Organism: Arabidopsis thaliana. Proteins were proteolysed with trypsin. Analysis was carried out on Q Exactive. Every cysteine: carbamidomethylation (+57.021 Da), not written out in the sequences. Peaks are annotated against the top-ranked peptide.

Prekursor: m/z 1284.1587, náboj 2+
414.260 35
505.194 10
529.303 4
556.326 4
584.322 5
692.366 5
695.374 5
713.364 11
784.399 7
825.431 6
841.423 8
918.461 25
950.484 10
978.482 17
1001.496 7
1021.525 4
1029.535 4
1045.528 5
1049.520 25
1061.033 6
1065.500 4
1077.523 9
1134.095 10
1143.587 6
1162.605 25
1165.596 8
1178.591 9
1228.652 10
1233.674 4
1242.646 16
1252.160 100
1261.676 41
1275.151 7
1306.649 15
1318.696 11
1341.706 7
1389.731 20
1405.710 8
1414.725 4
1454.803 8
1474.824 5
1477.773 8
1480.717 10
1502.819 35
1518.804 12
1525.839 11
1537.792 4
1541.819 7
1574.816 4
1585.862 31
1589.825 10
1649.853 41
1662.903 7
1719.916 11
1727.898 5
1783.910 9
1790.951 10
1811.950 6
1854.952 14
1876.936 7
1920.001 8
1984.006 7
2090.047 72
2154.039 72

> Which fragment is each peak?
y5 529.303 | y6 692.366 | y8 918.461 | y9 1065.500 | y10 1178.591 | y12 1306.649 | y13 1405.710 | y14 1518.804 | y15 1589.825 | y17 1783.910 | y18 1854.952 | y19 1984.006 | y20++ 1061.033 | b5 584.322 | b6 713.364 | b7 784.399 | b8 841.423 | b9 978.482 | b10 1049.520 | b11 1162.605 | b12 1261.676 | b13 1318.696 | b14 1389.731 | b14++ 695.374 | b15 1502.819 | b16 1649.853 | b16++ 825.431 | b20 2154.039 | b20++ 1077.523 | y9-CH4SO 1001.496 | y12-CH4SO 1242.646 | y13-CH4SO 1341.706 | y14-CH4SO 1454.803 | y15-CH4SO 1525.839 | y16-CH4SO 1662.903 | y17-CH4SO 1719.916 | y18-CH4SO 1790.951 | y19-CH4SO 1920.001 | b16-CH4SO 1585.862 | b18-CH4SO 1811.950 | b20-CH4SO 2090.047 | a5 556.326 | a9 950.484 | a10 1021.525 | a12 1233.674 | a15 1474.824 | precursor-CH4SO++ 1252.160 | precursor-H2O++ 1275.151 | int PEYD 505.194

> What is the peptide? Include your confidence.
{"LVAYHEAGHALVGALM[Oxidation]PEYDPVAK": "99%"}

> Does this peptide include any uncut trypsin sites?
No missed sites.